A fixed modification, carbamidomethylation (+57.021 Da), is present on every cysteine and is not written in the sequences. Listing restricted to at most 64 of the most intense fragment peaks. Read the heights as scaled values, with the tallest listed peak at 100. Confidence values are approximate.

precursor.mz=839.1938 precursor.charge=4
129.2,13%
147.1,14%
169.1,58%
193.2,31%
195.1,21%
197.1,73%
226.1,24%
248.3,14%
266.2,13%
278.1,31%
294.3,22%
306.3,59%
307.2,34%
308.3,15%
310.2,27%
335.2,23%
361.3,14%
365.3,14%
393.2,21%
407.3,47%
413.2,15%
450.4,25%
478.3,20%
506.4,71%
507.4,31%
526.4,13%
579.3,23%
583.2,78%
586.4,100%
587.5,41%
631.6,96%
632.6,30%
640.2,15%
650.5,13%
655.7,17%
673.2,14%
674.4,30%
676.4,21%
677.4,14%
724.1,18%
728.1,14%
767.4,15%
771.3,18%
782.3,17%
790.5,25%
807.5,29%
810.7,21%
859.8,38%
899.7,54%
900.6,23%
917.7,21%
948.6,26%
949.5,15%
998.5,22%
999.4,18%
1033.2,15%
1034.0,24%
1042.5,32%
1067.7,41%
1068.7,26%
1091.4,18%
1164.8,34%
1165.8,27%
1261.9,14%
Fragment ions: y1 +K at 147.1, y2 +T at 248.3, y3 +L at 361.3, y5 +PQ at 586.4, y8++ +PTD at 450.4, y10 +PA at 1067.7, y11 +P at 1164.8, y11++ at 583.2, y12 +P at 1261.9, y12++ at 631.6, y16++ at 807.5, b2 +VP at 197.1, b3 +P at 294.3, b4 +V at 393.2, b5 +L at 506.4, b7 +PA at 674.4, b12++ at 650.5, y1-H2O at 129.2, b15-H3PO4++ at 724.1, b21-H3PO4++ at 998.5, a2 at 169.1, a3 at 266.2, a4 at 365.3, b18++ or y8 at 899.7, b5 iso1 at 507.4, y5 iso1 at 587.5, y10 iso1 at 1068.7, y11 iso1 at 1165.8
Assignment: VPPVLPAPLT(ph)PHGTSPVGPPTPPPAPTDPQLTK
Est. probability: 0.40
Also possible: VPPVLPAPLTPHGTS(ph)PVGPPTPPPAPTDPQLTK (0.40); VPPVLPAPLTPHGTSPVGPPT(ph)PPPAPTDPQLTK (0.05); VPPVLPAPLTPHGT(ph)SPVGPPTPPPAPTDPQLTK (0.05)
Protein's organism: Homo sapiens | Neutral mass: 3352.746 Da

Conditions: Sampled organism(s): Homo sapiens. Sample conditions: material: fresh frozen brain tissue; clinical group: normal brain. MS instrument: Orbitrap Fusion Lumos. Low-resolution MS/MS; allow 0.5 m/z on fragment masses.